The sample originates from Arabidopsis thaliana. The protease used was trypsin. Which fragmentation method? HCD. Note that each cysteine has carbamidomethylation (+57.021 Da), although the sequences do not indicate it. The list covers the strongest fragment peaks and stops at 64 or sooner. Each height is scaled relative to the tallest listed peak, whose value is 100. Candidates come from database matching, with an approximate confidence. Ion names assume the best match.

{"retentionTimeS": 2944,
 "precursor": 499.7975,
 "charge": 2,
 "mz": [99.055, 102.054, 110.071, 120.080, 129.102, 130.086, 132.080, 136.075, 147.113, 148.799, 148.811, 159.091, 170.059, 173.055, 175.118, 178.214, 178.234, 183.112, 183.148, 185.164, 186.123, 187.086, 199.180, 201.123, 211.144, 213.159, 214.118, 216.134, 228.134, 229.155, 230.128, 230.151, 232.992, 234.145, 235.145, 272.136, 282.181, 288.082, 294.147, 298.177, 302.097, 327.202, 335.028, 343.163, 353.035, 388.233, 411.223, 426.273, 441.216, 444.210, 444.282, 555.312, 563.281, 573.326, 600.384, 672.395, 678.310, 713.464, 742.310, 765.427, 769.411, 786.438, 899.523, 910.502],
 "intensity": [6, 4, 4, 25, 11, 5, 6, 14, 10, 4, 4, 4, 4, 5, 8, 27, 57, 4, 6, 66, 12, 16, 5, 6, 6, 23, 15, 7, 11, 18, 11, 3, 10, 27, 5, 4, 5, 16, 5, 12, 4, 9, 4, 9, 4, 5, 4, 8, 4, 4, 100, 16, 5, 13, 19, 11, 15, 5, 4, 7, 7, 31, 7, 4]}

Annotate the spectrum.
147.113 y1 +K; 234.145 y2 +S; 444.282 y4 +PL; 573.326 y5 +E; 672.395 y6 +V; 786.438 y7 +N; 899.523 y8 +L; 213.159 b2 +VL; 327.202 b3 +N; 426.273 b4 +V; 555.312 b5 +E; 129.102 y1-H2O; 130.086 y1-NH3; 216.134 y2-H2O; 769.411 y7-NH3; 185.164 a2; 183.112 internal-LS-H2O; 183.148 internal-PL-CO; 186.123 internal-NV-CO; 201.123 internal-LS; 211.144 internal-PL; 214.118 internal-NV; 228.134 internal-LN; 298.177 internal-PLS; 343.163 internal-NVE; 102.054 immonium E

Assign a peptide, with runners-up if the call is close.
  VLNVEPLSK 0.99
Likely co-fragmented peptide: DGDIVLVNR, 2+, precursor 500.77. Ions: 173.055 b2; 175.118 y1; 288.082 b3; 388.233 y3; 600.384 y5; 713.464 y6